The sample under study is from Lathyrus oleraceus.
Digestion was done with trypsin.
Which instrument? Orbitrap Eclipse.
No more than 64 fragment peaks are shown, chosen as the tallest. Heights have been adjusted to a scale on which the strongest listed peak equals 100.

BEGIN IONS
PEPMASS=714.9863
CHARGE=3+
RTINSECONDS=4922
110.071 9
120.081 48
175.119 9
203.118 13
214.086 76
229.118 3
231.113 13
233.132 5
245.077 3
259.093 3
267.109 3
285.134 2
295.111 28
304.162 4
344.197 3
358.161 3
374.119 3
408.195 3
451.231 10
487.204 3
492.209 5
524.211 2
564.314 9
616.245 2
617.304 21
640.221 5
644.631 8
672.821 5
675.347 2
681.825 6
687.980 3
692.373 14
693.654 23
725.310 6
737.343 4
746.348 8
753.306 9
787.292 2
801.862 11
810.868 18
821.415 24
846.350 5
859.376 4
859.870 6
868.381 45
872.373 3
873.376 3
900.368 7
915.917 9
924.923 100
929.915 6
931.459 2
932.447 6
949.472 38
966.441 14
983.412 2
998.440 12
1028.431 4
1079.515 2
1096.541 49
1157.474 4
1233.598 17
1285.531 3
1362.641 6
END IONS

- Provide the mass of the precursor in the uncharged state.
  Result 2141.937 Da; calc: (m/z − 1.00728) × 3.

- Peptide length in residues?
  Peptide length = 16 residues.

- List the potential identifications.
  FM[+15.9949]LDEEEHFQEQLFER - high, 99%

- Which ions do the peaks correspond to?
  110.071	immonium H
120.081	immonium F
175.119	y1
229.118	internal LD
231.113	b2-CH4SO
245.077	internal DE
259.093	internal EE
267.109	internal EH
285.134	internal HF
295.111	b2
304.162	y2
344.197	b3-CH4SO
358.161	internal LDE
374.119	internal DEE
408.195	b3
451.231	y3
487.204	internal LDEE
524.211	b8^2
564.314	y4
617.304	y9^2
672.821	y10-H2O^2
675.347	y5-NH3
681.825	y10^2
692.373	y5
693.654	parent-CH4SO^3
737.343	y11-H2O^2
746.348	y11^2
801.862	y12-H2O^2
810.868	y12^2
821.415	y6
846.350	b7-CH4SO
859.376	y13-H2O^2
859.870	y13-NH3^2
868.381	y13^2
915.917	y14-H2O^2
924.923	y14^2
931.459	y7-H2O
932.447	y7-NH3
949.472	y7
966.441	y15-CH4SO^2
983.412	b8-CH4SO
998.440	y15^2
1079.515	y8-NH3
1096.541	y8
1233.598	y9
1362.641	y10

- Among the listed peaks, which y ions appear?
  y1, y2, y3, y4, y5, y6, y7, y8, y9, y10, y11, y12, y13, y14 and y15.

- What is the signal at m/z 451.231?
  It is y3 at m/z 451.231: the last 3 residues (FER), charge 1+.

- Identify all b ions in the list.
  b2, b3 and b8.

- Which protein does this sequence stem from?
  Uncharacterized protein (KIW84_054176, A0A9D5AHZ8, Pisum sativum), residues 98 to 113.